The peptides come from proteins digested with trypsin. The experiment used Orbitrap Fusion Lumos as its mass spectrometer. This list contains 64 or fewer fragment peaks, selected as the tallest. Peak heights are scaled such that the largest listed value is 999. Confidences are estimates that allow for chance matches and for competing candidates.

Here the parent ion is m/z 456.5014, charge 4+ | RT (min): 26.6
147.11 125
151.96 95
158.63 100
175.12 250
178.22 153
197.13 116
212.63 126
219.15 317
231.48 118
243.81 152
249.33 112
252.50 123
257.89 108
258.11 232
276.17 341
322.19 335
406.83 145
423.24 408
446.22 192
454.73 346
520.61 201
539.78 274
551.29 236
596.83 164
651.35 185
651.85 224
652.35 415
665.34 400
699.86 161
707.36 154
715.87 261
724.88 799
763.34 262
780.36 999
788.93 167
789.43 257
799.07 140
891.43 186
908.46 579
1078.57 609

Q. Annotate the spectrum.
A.
m/z 175.12: y1 +R
m/z 322.19: y2 +F
m/z 423.24: y3 +T
m/z 551.29: y4 +Q
m/z 665.34: y5 +N
m/z 780.36: y6 +D
m/z 908.46: y7 +K
m/z 454.73: y7++
m/z 1078.57: y9 +GL
m/z 539.78: y9++
m/z 724.88: y12++ +EQL
m/z 788.93: y13++ +K
m/z 763.34: y6-NH3
m/z 891.43: y7-NH3
m/z 446.22: y7-NH3++
m/z 651.35: y11-H2O++
m/z 651.85: y11-NH3++
m/z 715.87: y12-H2O++
m/z 219.15: a2
m/z 258.11: internal EQ
m/z 276.17: internal FK
m/z 789.43: y13++ M+1

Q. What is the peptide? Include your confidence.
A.
  VFKEQLGLKDNQTFR (very high, 99%)

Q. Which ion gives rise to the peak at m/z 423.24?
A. m/z 423.24 is assigned as y3, that is, the last 3 residues (TFR), charge 1+.

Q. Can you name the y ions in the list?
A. y1, y2, y3, y4, y5, y6, y7, y9, y12 and y13.

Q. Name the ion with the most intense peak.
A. At m/z 780.36 the ion is y6, which denotes the last 6 residues (DNQTFR), charge 1+.

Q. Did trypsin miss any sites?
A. 2 skipped, after K3 and K9.